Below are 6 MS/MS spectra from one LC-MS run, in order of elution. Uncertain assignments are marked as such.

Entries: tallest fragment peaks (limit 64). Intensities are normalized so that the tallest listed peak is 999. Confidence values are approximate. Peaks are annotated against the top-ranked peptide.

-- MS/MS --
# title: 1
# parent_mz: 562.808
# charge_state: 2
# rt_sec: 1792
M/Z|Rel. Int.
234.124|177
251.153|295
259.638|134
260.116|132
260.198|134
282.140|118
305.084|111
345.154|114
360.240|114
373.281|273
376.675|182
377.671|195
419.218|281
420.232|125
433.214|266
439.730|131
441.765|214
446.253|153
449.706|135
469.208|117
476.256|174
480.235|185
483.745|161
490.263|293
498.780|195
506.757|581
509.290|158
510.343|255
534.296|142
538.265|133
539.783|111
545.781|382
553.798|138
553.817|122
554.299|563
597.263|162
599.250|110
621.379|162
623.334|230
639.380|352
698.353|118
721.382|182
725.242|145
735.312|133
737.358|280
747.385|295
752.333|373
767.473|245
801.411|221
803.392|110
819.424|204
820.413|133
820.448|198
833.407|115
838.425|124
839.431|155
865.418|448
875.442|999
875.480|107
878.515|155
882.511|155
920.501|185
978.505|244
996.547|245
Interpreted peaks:
mz,ion
260.198,y2
373.281,y3
510.343,y4
639.380,y5
767.473,y6
996.547,y8
498.780,y8++
534.296,y9++
752.333,b7
376.675,b7++
865.418,b8
433.214,b8++
978.505,b9
621.379,y5-H2O
490.263,y8-NH3++
469.208,b5-NH3
597.263,b6-H2O
735.312,b7-NH3
553.798,p-H2O++
554.299,p-NH3++
Peptide candidates:
- GADNKEHLLK 99%

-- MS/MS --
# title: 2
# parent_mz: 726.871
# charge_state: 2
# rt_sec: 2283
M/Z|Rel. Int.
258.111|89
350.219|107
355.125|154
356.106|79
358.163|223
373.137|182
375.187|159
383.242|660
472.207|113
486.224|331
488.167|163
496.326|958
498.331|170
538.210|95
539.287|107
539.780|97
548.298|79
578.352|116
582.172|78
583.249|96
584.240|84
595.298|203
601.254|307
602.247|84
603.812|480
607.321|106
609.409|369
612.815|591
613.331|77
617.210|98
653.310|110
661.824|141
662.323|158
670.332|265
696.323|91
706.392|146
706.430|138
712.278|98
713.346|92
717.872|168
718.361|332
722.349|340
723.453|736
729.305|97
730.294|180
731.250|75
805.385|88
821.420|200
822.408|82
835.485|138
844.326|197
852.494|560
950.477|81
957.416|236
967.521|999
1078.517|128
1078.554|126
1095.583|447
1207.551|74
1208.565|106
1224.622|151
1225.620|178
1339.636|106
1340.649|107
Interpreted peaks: none
Peptide candidates: none found

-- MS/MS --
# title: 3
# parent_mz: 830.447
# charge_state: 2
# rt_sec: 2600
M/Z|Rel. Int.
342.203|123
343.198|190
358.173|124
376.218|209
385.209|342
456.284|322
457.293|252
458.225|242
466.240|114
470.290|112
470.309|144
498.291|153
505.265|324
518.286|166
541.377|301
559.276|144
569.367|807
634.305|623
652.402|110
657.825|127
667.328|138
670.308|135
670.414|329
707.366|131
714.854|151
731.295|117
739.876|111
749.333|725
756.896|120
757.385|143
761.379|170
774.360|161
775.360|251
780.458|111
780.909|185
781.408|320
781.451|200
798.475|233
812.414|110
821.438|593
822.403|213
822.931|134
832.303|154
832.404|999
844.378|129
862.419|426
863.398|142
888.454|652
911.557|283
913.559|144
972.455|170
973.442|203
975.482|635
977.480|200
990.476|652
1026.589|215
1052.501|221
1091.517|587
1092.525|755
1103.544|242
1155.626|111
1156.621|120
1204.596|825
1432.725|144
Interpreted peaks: none
Peptide candidates: unknown

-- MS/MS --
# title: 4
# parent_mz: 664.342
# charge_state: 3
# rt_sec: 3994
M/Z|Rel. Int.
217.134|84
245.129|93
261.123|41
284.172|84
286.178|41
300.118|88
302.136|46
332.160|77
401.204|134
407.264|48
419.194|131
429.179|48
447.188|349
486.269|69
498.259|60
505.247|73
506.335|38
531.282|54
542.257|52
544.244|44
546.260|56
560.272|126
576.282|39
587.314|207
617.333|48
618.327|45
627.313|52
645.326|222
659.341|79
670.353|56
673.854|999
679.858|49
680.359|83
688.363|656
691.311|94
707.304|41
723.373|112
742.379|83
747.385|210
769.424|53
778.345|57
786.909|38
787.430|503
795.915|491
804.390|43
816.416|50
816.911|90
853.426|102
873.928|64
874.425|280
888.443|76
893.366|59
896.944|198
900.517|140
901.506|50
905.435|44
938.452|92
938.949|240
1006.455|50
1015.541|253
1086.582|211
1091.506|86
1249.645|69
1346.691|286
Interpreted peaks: none
Peptide candidates: unknown

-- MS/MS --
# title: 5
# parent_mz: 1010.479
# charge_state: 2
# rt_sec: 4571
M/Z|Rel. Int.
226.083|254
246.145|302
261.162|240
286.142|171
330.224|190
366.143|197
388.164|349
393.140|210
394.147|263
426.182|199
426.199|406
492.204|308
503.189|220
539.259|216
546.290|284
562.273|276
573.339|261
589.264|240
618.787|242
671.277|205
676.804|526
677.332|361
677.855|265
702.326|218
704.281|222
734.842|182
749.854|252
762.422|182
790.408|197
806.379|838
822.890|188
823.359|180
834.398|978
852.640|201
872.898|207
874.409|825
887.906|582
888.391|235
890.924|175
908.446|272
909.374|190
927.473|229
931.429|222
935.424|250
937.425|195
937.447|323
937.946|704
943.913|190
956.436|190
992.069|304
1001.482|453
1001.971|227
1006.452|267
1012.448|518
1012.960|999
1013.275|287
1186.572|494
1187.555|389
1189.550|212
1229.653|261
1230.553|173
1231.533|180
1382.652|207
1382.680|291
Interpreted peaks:
mz,ion
246.145,y2
834.398,y7
1006.452,y9
1230.553,y11
822.890,y15++
261.162,b2
546.290,b5
677.332,b6
790.408,b7
927.473,b8
1186.572,b11
1382.680,b13
806.379,b15++
887.906,b16++
937.447,b17++
931.429,y8-H2O
762.422,a7
1001.482,p-H2O++
1001.971,p-NH3++
286.142,int IDG
393.140,int NDY
426.199,int DPVN
589.264,int PVNDY
937.946,b17++ isotope
Peptide candidates:
- FIDGLMIHSGDPVNDYVQ 99%

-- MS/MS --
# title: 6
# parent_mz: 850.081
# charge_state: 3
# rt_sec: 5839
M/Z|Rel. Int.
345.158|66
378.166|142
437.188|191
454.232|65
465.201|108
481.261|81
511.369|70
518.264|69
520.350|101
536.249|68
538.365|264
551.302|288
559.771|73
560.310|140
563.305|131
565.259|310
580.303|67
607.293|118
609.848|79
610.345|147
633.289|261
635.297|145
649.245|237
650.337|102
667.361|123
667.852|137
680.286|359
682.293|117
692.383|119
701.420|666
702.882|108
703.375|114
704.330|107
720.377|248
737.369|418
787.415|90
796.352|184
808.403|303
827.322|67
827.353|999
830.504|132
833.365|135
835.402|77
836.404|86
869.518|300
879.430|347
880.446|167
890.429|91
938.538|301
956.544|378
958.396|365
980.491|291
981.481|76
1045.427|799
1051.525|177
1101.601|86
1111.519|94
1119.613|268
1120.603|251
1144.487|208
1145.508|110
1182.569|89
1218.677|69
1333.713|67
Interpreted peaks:
mz,ion
565.259,y4
680.286,y5
827.353,y6
958.396,y7
1045.427,y8
1144.487,y9
538.365,b5
701.420,b6
869.518,b8
956.544,b9
1119.613,b10
1218.677,b11
1333.713,b12
520.350,b5-H2O
938.538,b9-H2O
1101.601,b10-H2O
378.166,int YVD
465.201,int SYVD
518.264,int PASYV
633.289,int PASYVD
Peptide candidates:
- LPITIYPASYVDAVSMFDMQMR 95%

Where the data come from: Sample organism: Adineta vaga. Conditions of this sample: material: whole animal soluble protein extract. Proteins were cut into peptides with trypsin. Mass spectrometer used: timsTOF Pro.